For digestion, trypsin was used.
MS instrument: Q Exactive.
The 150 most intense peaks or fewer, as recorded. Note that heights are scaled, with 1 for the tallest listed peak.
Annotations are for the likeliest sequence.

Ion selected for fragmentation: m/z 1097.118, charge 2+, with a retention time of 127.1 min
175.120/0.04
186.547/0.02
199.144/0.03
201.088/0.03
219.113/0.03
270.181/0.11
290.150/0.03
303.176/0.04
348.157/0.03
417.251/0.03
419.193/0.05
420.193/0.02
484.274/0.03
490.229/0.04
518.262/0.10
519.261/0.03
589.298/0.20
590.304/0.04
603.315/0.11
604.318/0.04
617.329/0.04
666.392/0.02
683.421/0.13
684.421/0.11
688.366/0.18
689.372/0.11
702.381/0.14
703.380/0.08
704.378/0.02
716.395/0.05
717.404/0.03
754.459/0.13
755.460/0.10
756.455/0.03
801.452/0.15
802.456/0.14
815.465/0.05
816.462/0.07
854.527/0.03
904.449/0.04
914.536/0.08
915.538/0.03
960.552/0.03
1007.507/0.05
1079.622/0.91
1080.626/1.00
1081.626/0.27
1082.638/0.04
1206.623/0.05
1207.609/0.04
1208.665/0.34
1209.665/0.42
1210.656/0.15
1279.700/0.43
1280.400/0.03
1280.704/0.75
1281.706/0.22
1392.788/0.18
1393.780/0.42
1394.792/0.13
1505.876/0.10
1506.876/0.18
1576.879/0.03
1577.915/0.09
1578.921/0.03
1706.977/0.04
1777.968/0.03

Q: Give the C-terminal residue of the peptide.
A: That is arginine (R).

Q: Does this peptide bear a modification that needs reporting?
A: No, none.

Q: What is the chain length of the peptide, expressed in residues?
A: Peptide length = 22 residues.

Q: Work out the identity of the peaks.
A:
| m/z | ion |
|---|---|
| 175.12 | y1+ +R |
| 303.18 | y3+ +GA |
| 683.42 | y7+ |
| 754.46 | y8+ +A |
| 1079.62 | y11+ +PEV |
| 1208.67 | y12+ +E |
| 1279.70 | y13+ +A |
| 1392.79 | y14+ +L |
| 1505.88 | y15+ +L |
| 199.14 | b2+ +VV |
| 270.18 | b3+ +A |
| 417.25 | b4+ +F |
| 617.33 | b6+ +AE |
| 688.37 | b7+ +A |
| 801.45 | b8+ +L |
| 914.54 | b9+ +L |
| 1777.97 | b18+ |
| 666.39 | y7-NH3+ |
| 201.09 | internal AE |
| 219.11 | internal AF |
| 290.15 | internal AFA |
| 348.16 | internal FAE |
| 419.19 | internal AFAE |
| 420.19 | internal AFAE iso1 |
| 684.42 | y7+ iso1 |
| 689.37 | b7+ iso1 |
| 755.46 | y8+ iso1 |
| 802.46 | b8+ iso1 |
| 915.54 | b9+ iso1 |
| 1080.63 | y11+ iso1 |
| 1081.63 | y11+ iso2 |
| 1082.64 | y11+ iso3 |
| 1209.67 | y12+ iso1 |
| 1506.88 | y15+ iso1 |

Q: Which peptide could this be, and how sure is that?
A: VVAFAEALLAEPEVAPIGLGAR
Posterior probability: 0.99

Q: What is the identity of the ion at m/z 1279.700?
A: m/z 1279.700 is assigned as y13+, that is, the last 13 residues (AEPEVAPIGLGAR), charge 1+.

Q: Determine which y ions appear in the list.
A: y1, y3, y7, y8, y11, y12, y13, y14 and y15.

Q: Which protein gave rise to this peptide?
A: aminomethyltransferase (Pden_2348, A1B4J4), residues 203 to 224.